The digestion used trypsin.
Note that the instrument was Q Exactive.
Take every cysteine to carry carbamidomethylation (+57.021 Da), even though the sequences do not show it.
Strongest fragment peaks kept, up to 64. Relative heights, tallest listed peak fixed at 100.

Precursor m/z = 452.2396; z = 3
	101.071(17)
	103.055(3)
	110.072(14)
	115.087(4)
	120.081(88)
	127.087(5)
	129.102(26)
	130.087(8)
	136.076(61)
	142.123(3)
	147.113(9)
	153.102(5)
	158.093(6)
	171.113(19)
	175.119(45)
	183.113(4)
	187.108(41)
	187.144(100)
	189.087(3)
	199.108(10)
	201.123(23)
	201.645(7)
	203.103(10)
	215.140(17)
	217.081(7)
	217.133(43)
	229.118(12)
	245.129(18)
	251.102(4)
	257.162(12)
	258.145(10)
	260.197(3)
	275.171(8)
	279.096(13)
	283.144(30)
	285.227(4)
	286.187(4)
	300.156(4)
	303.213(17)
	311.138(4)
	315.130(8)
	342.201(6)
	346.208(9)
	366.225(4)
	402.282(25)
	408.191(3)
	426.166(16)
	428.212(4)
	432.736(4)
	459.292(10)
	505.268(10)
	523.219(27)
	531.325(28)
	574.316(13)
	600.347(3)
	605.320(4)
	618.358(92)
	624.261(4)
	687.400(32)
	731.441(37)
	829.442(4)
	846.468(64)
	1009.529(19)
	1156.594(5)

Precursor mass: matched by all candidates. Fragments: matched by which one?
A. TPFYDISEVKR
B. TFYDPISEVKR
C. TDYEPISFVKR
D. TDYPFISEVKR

A = TPFYDISEVKR.

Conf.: 0.99
What each peak is: y1 +R = 175.119; y2 +K = 303.213; y3 +V = 402.282; y3^2+ = 201.645; y4 +E = 531.325; y5 +S = 618.358; y6 +I = 731.441; y6^2+ = 366.225; y7 +D = 846.468; y8 +Y = 1009.529; y8^2+ = 505.268; y9 +F = 1156.594; b2 +TP = 199.108; b5 +FYD = 624.261; y1-17 = 158.093; y2-17 = 286.187; y4-18^2+ = 257.162; y5-18 = 600.347; y7-17 = 829.442; a2 = 171.113; internal IS-18 = 183.113; internal SE-28 = 189.087; internal IS = 201.123; internal SE = 217.081; internal PF-28 = 217.133; internal DI = 229.118; internal PF = 245.129; internal YD-28 = 251.102; internal YD = 279.096; internal FY-28 = 283.144; internal FY = 311.138; internal PFY = 408.191; internal FYD = 426.166; internal PFYD = 523.219; imm. F = 120.081; imm. Y = 136.076
Further peaks fit a co-eluting peptide: TLIDLAQK [z=2] - y1 = 147.113; b2 = 215.140; y2 = 275.171; y3 = 346.208; y4 = 459.292; y5 = 574.316; y6 = 687.400